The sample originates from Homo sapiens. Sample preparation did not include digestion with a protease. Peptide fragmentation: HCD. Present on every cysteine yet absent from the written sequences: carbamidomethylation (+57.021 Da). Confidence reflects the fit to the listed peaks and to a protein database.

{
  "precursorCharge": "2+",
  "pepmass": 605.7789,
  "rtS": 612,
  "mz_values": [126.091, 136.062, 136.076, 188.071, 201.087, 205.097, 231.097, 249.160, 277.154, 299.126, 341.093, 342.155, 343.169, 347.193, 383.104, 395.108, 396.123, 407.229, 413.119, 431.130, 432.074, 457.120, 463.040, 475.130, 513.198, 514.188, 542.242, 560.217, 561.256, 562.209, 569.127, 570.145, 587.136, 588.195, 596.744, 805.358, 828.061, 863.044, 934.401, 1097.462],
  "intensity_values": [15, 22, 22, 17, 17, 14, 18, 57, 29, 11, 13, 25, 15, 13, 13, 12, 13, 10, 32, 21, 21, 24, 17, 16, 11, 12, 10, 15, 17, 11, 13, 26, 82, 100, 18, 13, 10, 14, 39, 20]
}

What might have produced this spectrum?
IYEDEDVKEA
Posterior probability: 99%

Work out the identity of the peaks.
a2 (249.160) | y8 (934.401) | b2 (277.154) | immonium Y (136.076) | y9 (1097.462) | y2-H2O (201.087) | b9^2 (561.256) | y7 (805.358) | y3 (347.193)

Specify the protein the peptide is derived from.
Cytochrome b-c1 complex subunit 7 (UQCRB, P14927), residues 38 to 47.

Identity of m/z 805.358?
The ion at m/z 805.358 is y7, corresponding to the last 7 residues (DEDVKEA), charge 1+.

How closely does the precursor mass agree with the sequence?
Against the calculated m/z of 605.7773, the error is +2.6 ppm.

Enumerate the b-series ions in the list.
b2 and b9.